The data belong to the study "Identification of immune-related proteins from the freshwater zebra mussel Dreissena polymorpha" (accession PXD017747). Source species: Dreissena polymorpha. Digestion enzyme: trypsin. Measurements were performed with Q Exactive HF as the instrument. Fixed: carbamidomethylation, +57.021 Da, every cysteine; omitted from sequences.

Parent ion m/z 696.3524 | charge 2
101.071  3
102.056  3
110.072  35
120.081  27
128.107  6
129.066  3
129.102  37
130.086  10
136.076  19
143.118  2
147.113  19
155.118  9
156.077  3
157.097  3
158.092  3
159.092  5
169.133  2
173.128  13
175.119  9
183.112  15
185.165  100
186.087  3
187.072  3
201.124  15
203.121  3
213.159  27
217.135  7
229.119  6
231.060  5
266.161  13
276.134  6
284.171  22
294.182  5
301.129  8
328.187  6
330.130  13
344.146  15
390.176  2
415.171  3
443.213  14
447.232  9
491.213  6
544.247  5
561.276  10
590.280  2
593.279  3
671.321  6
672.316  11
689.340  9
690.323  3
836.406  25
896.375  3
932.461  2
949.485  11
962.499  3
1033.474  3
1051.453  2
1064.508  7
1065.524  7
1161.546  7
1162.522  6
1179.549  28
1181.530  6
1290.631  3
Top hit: LVDDLFQNYHK
Est. probability: 99%
Elemental formula: C64H94N16O19 | Bond coverage: 9 of 10 | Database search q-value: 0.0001 | Precursor neutral mass: 1390.690 Da | Residues the ladder does not order: L1-V2
Peak assignments:
185.165 → a2
129.102 → y1-H2O
110.072 → immonium H
1179.549 → y9
213.159 → b2
120.081 → immonium F
836.406 → y6
284.171 → y2
136.076 → immonium Y
147.113 → y1
344.146 → DDL internal
201.124 → DL-CO internal
443.213 → b4
266.161 → y2-H2O
330.130 → VDD internal
672.316 → y5-NH3
949.485 → y7
130.086 → y1-NH3
561.276 → y4
689.340 → y5
447.232 → y3
301.129 → YH internal
1064.508 → y8
1161.546 → y9-H2O
328.187 → b3
229.119 → DL internal
1162.522 → y9-NH3
491.213 → DDLF internal
276.134 → FQ internal
544.247 → y4-NH3
231.060 → DD internal
415.171 → NYH internal
101.071 → immonium Q
590.280 → y9^2+
932.461 → y7-NH3
390.176 → FQN internal